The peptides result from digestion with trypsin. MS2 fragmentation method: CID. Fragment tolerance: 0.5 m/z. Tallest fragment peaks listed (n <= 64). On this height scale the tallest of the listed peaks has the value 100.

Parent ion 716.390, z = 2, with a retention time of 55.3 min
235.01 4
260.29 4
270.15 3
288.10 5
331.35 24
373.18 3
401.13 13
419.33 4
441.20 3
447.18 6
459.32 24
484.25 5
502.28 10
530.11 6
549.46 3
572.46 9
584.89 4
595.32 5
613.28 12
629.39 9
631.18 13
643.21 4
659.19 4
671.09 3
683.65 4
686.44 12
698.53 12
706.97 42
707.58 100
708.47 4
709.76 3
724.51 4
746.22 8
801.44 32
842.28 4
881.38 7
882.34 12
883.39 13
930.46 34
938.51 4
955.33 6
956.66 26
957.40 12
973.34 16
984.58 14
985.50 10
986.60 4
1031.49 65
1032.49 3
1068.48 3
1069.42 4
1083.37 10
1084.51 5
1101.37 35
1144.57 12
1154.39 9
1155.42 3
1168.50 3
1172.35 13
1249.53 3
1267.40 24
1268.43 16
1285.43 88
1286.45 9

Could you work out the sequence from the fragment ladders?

Precursor (2+) at m/z 716.390: neutral mass 1430.765 Da.

y series, read from the C-terminus, starting from water plus a proton (19.018):
y? 331.35: +312.33 = a gap consistent with R + R
y? 459.32: +127.97 = K/Q
y? 572.46: +113.14 = L/I
y? 686.44: +113.98 = N
y? 801.44: +115.00 = D
y? 930.46: +129.02 = E
y? 1031.49: +101.03 = T
y? 1144.57: +113.08 = L/I
How far from the last y ion to MH+? 287.20 = perhaps M + R, or T + W (order unknown)

b ions read from the N-terminal end; the starting point is a proton (1.007):
b? 288.10: +287.09 = perhaps M + R, or T + W (order unknown)
b? 401.13: +113.03 = L/I
b? 502.28: +101.15 = T
b? 631.18: +128.90 = E
b? 746.22: +115.04 = D
b? 973.34: +227.12 = perhaps A + R, or K/Q + V, or L/I + N (order unknown)
b? 1101.37: +128.03 = K/Q
b? 1172.35: +70.98 = A
b? 1285.43: +113.08 = L/I
What remains between the final b ion and the whole peptide (MH+, less water)? 128.33 = K/Q

That gives <gap 287.09>LTEDNL(K/Q)AL(K/Q); these steps do not settle the rest. I and L are not distinguished.

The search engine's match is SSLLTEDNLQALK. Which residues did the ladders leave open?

Gap 287.09 -> SSL (287.148)
Calculated mass 1430.762 Da; observed 1430.765 Da.

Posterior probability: 99%
Matched peaks: y3 at 331.35, y4 at 459.32, y5 at 572.46, y6 at 686.44, y7 at 801.44, y8 at 930.46, y9 at 1031.49, y10 at 1144.57, y11++ at 629.39, b3 at 288.10, b4 at 401.13, b5 at 502.28, b6 at 631.18, b7 at 746.22, b9 at 973.34, b10 at 1101.37, b11 at 1172.35, b12 at 1285.43, y4-H2O at 441.20, b3-H2O at 270.15, b5-H2O at 484.25, b6-H2O at 613.28, b8-H2O at 842.28, b9-H2O at 955.33, b10-H2O at 1083.37, b11-H2O at 1154.39, a4 at 373.18, p-H2O++ at 707.58, y9 iso1 at 1032.49, b12 iso1 at 1286.45